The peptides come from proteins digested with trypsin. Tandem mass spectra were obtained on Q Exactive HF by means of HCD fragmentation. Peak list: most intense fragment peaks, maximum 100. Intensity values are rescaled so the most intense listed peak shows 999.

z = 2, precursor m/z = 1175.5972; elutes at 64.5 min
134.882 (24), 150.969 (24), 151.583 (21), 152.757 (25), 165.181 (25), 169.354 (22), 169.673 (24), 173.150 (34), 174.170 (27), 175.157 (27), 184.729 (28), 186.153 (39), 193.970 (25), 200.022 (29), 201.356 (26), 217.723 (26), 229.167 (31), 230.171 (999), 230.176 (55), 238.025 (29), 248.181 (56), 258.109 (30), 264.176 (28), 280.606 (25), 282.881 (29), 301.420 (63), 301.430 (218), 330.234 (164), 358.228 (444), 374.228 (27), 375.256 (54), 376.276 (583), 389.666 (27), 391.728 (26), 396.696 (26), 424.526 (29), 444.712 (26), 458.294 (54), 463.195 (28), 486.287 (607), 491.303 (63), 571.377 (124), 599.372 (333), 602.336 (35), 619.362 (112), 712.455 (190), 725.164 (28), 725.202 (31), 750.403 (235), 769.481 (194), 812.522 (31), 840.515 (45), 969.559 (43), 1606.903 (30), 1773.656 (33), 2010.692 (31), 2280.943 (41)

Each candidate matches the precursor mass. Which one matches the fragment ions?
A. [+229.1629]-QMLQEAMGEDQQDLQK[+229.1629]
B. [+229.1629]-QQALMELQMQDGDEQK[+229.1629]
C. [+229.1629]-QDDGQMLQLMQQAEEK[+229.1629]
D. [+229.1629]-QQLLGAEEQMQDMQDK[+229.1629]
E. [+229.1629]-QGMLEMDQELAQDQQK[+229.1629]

[+229.1629]-QQLLGAEEQMQDMQDK[+229.1629], listed as D.

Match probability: 99%
Fragment ions:
y(1)	376.28
y(2)	491.30
y(3)	619.36
y(4)	750.40
b(1)	358.23
b(2)	486.29
b(3)	599.37
b(4)	712.46
b(5)	769.48
b(6)	840.52
b(7)	969.56
y(3)-NH3	602.34
a(1)	330.23
a(2)	458.29
a(3)	571.38
a(6)	812.52
int(EQ)	258.11
whole tag	230.17